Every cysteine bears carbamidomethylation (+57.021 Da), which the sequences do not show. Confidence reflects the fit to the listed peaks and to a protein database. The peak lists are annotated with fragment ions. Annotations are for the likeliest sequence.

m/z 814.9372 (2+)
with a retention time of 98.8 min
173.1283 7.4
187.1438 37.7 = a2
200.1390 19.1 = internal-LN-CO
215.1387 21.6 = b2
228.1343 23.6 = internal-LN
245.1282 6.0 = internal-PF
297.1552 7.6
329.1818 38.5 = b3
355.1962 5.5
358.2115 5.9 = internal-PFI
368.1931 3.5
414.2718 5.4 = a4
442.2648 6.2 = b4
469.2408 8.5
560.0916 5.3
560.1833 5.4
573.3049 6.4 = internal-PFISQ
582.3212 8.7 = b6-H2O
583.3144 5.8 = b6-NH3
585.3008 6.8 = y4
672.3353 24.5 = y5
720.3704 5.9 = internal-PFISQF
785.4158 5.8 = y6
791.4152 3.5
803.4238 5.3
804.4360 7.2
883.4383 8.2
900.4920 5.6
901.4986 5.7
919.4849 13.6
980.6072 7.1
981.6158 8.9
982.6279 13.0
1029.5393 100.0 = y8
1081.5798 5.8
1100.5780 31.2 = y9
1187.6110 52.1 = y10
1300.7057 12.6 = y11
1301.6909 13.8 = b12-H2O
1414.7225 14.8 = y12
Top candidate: TLNLSAPFISQFYK
Reliability: confident
PTMs: none
Molecular formula: C78H117N17O21
Monoisotopic mass: 1627.8610 Da
Cleavages seen: 8 of 13
Protein: Adenosine kinase (ADK, P55263)
Residues the ladder does not order: T1-L2, P7-F8, Q11-K14

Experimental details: Sample species: Homo sapiens. Sample conditions: strain: NB4; material: cells; medium: RPMI-1640; method: label-free nanoLC-MS/MS, Q Exactive, Top10 HCD. Fragmentation was carried out by HCD.